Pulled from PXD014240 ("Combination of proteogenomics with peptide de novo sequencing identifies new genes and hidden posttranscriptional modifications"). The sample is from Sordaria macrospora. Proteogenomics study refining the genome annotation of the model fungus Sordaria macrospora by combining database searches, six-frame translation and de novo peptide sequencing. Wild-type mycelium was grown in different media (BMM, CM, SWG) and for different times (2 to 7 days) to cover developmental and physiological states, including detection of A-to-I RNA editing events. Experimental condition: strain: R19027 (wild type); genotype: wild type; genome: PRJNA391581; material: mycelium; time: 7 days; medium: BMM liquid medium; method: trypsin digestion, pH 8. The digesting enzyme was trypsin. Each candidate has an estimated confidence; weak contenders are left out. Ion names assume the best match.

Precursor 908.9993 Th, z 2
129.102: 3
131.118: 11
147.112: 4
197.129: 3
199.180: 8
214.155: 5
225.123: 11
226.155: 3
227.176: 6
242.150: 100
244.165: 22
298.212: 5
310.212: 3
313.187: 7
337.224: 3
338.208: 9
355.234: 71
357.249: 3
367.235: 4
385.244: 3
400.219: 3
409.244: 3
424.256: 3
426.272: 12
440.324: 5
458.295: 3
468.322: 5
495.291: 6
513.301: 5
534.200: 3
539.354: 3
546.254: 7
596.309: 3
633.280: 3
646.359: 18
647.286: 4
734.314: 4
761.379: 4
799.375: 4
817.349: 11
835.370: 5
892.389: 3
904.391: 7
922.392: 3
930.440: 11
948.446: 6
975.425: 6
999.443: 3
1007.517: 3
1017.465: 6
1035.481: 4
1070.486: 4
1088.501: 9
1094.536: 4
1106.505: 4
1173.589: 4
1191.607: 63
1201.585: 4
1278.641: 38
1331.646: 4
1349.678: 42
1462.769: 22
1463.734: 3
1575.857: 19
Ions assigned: {"129.10": "y1-H2O", "147.11": "y1", "199.18": "LI-CO internal", "214.16": "a2", "225.12": "b2-NH3", "226.16": "y2-H2O", "227.18": "LI internal", "242.15": "b2", "244.17": "y2", "298.21": "LIA internal", "337.22": "b3-H2O", "338.21": "b3-NH3", "355.23": "b3", "357.25": "y3", "385.24": "LIAS internal", "426.27": "QLIA internal", "440.32": "a4", "458.30": "y4", "468.32": "b4", "539.35": "b5", "546.25": "PSVFD internal", "596.31": "y11++", "646.36": "y6", "761.38": "y7", "1007.52": "y9", "1173.59": "y11-H2O", "1191.61": "y11", "1278.64": "y12", "1331.65": "y13-H2O", "1349.68": "y13", "1462.77": "y14", "1575.86": "y15"}
Best hit: IQLIASPSVFDGMTIPK
Reliability: firm, 99%
Mods: none
Theoretical neutral mass: 1815.9805 Da
Cleavages seen: 12 of 16
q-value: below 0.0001
Source protein: non-reducing end alpha-L-arabinofuranosidase (SMACR_03542, A0A8S9A4T6)
Protein positions: 412-428
Species: Sordaria macrospora
Measured neutral mass: 1815.984 Da
Order not fixed by the main ion series: I1-Q2, P7-S8, V9-F10, G12-M13